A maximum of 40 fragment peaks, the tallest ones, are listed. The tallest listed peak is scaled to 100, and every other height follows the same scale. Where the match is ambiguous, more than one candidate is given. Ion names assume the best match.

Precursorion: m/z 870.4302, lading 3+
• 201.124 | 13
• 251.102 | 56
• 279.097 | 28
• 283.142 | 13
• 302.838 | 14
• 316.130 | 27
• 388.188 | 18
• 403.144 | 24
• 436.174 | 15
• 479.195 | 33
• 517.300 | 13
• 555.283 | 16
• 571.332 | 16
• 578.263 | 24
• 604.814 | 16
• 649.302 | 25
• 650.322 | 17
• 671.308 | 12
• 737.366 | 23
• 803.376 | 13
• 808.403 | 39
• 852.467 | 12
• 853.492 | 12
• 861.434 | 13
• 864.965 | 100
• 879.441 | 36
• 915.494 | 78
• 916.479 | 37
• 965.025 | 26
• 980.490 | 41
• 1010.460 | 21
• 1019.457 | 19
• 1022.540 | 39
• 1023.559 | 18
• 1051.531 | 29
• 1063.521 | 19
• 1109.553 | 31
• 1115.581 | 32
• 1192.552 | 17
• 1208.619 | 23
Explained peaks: 251.102 = a2, 279.097 = b2, 403.144 = int TGED, 517.300 = y5, 864.965 = y16²⁺, 915.494 = y17²⁺, 965.025 = y18²⁺, 980.490 = b18-H2O²⁺, 1022.540 = y19²⁺, 1115.581 = y21²⁺
Candidate: DYTGEDVTPENFLAVLRGDAEAVK, probability 90%
Error: +1.2 ppm; Intensity explained: 41%; Source protein: Legumain (Lgmn, O89017); Position in protein: 104-127; Measured neutral mass: 2608.269 Da; Order taken from the database: D1-Y2, G4-E5, P9-D19, A20-K24

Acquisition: Species: Mus musculus. Proteins were subjected to digestion with trypsin. Fragmentation by HCD.